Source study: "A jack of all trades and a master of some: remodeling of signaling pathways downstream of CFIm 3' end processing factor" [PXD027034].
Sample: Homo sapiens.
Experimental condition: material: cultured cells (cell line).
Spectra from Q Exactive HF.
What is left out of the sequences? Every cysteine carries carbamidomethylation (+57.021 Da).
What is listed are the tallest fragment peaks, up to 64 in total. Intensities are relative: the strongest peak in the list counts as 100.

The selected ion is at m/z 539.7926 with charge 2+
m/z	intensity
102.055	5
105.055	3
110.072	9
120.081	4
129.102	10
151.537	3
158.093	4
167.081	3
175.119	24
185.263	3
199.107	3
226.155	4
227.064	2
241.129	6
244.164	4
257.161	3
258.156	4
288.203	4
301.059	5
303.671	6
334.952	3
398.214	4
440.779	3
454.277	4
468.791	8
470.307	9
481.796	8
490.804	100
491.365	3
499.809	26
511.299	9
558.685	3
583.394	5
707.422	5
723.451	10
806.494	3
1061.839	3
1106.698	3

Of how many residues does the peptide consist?
9 residues long.

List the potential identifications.
TRAS[Phospho]LPVVR
Reliability: very high
Other candidates: none

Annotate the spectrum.
y1-NH3	158.093
y1	175.119
b2-NH3	241.129
y2-NH3	257.161
b2	258.156
b4-H3PO4	398.214
y4	470.307
parent-H3PO4++	490.804
b5-H3PO4	511.299
y5	583.394
b7-H3PO4	707.422
y7-H3PO4	723.451
b8-H3PO4	806.494

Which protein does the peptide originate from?
Sickle tail protein homolog (KIAA1217, Q5T5P2), residues 166 to 174.

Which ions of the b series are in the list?
b2.